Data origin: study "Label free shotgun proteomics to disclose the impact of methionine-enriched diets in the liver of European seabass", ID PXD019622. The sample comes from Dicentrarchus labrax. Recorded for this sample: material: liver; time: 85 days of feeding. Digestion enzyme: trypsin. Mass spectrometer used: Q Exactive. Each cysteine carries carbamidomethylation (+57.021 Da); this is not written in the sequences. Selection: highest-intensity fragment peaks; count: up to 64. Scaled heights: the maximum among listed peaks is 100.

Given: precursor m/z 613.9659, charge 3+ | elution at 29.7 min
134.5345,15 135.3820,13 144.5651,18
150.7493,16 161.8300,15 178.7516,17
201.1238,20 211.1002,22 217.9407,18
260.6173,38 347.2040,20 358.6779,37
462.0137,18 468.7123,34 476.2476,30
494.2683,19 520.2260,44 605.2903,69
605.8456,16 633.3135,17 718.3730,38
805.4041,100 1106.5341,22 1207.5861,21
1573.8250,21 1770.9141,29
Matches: {"HSSHALTSDVSIEETAR": "99%"}
Elemental formula: C75H122N24O30
Calculated mass: 1838.8759 Da
Precursor mass error: +0.0 ppm
Matched intensity: 67%
Bonds covered: 9 of 16
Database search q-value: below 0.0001
Precursor neutral mass: 1838.876 Da
Residues the ladder does not order: H1-A5, S8-D9, T15-R17
Ion assignments:
- int. SI, 201.1238
- b5++, 260.6173
- y3+, 347.2040
- b7-H2O++, 358.6779
- b9++, 468.7123
- y4+, 476.2476
- b5+, 520.2260
- y5+, 605.2903
- b6+, 633.3135
- y6+, 718.3730
- y7+, 805.4041
- y10+, 1106.5341
- y11+, 1207.5861